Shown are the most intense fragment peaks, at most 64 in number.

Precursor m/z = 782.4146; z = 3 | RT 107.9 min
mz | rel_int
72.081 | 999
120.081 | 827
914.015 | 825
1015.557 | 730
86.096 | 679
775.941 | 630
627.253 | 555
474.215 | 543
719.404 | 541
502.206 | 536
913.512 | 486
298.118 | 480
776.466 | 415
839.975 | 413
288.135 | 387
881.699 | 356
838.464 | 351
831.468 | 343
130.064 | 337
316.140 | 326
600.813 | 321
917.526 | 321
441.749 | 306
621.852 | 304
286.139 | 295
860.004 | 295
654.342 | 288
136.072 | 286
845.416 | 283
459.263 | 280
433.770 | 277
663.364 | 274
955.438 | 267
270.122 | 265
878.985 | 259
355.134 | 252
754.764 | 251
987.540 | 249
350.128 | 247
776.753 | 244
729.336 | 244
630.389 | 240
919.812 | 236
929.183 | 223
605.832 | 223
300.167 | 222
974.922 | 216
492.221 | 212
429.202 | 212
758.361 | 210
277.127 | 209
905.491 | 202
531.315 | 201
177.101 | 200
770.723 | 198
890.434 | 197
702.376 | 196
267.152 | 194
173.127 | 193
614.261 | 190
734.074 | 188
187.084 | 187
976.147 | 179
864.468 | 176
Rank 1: EWGFFQLINHGVSSLVVEGVK - near certain
Formula: C110H165N27O30 | Share of listed intensity explained: 50% | Cleavages seen: 10 of 20 | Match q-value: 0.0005 | Neutral mass: 2344.222 Da | Stretches of unproven order: E1-W2, G3-F4, I8-N9, H10-V12, S14-L15, V17-K21
Assigned peaks: 72.081 is imm V, 86.096 is imm L/I, 120.081 is imm F, 286.139 is int VEG, 288.135 is a2, 298.118 is b2-H2O, 355.134 is b3-H2O, 459.263 is y9++, 502.206 is b4-H2O, 531.315 is y5, 605.832 is y12++, 630.389 is y6, 654.342 is y13-NH3++, 719.404 is y14++, 758.361 is b13++, 775.941 is y15++, 776.753 is precursor-NH3+++, 831.468 is y16-NH3++, 839.975 is y16++, 890.434 is b7-H2O, 913.512 is y17++, 914.015 is y17++ M+1, 917.526 is y9, 1015.557 is y19++

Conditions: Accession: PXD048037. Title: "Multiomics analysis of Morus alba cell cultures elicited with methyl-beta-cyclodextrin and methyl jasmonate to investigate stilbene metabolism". The material is from Morus alba. Experimental condition: material: suspension culture cells; extract: total protein, phenol extraction, tryptic digest; time: 72 h. The peptides result from digestion with trypsin. Instrument used: 6550 iFunnel Q-TOF LC/MS. Fragmentation used: CID.